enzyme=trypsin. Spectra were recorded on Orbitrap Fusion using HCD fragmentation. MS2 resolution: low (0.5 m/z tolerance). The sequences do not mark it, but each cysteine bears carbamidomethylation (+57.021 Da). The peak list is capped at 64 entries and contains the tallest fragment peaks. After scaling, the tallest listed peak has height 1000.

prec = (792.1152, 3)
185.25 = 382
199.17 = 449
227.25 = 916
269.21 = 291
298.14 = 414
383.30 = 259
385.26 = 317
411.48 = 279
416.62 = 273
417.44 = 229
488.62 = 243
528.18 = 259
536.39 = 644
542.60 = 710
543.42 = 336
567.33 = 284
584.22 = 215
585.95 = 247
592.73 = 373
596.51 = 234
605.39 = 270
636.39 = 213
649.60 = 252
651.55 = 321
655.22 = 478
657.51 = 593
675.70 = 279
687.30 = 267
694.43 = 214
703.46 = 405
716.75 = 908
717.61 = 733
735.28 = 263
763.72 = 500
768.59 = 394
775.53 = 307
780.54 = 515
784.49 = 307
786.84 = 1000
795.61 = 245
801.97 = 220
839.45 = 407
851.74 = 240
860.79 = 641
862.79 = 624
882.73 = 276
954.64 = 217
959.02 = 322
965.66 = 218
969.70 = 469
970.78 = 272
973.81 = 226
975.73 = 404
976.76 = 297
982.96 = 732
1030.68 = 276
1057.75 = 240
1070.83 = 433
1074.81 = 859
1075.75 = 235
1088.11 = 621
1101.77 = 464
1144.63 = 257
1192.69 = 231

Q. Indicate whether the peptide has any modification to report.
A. Negative.

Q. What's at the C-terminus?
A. Arginine [R].

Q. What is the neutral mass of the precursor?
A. The calculation (m/z − 1.00728) × 3 returns 2373.324 Da.

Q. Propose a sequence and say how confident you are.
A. {"IIALGHSAVITDLTSNLLMHVR": "99%"}

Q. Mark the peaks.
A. {"227.25": "b2", "411.48": "y3 or b4", "488.62": "b10++", "542.60": "y4", "543.42": "y4 isotope", "596.51": "b12++", "605.39": "b6", "703.46": "b14++", "763.72": "b8", "768.59": "y6", "851.74": "b17-H2O++", "860.79": "b17++", "862.79": "b9", "882.73": "y7", "969.70": "y8", "970.78": "y8 isotope", "973.81": "b19-H2O++ or y18-H2O++", "975.73": "b10", "976.76": "b10 isotope", "982.96": "y18++ or b19++", "1070.83": "y9", "1074.81": "y20++"}